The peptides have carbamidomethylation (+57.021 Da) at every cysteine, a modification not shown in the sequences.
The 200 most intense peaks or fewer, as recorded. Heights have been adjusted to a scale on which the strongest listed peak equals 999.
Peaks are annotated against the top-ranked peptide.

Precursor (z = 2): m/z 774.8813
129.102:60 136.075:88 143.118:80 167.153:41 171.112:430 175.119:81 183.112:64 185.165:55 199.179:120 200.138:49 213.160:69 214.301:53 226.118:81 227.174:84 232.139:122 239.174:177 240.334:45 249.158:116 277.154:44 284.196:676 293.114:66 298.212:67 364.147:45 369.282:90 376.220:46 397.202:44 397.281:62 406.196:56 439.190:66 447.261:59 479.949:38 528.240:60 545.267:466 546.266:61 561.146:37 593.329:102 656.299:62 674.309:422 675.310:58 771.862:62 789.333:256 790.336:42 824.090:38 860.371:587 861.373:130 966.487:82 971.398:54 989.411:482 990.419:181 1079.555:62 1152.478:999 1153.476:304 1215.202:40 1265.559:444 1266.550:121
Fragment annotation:
175.119  y1
232.139  y2
545.267  y5
674.309  y6
789.333  y7
860.371  y8
989.411  y9
1152.478  y10
1265.559  y11
171.112  b2
284.196  b3
397.281  b4
528.240  y5-NH3
656.299  y6-H2O
971.398  y9-H2O
143.118  a2
369.282  a4
199.179  II-CO internal
227.174  II internal
249.158  IY-CO internal
277.154  IY internal
293.114  YE internal
298.212  AII internal
364.147  YEA internal
406.196  IYE internal
136.075  Y immonium
546.266  y5 13C
675.310  y6 13C
790.336  y7 13C
861.373  y8 13C
990.419  y9 13C
1153.476  y10 13C
Assignment: VAIIYEADEPSEGR 0.99
Modified residues: none | Molecular formula: C67H105N17O25 | Calculated monoisotopic mass: 1547.7468 Da | Error: +0.8 ppm | Matched intensity: 82% | Protein: Acetyl-coenzyme A synthetase (ASPBRDRAFT_43884, A0A1L9UH34) | Protein positions: 113-126 | Taxon: Aspergillus brasiliensis | Neutral mass: 1547.748 Da

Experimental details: Source species: Aspergillus brasiliensis CBS 101740. Recorded for this sample: strain: CBS 101740; material: conidia; treatment: pulsed light; dose: 1.24 J/cm2. enzyme=trypsin. Run on Q Exactive HF.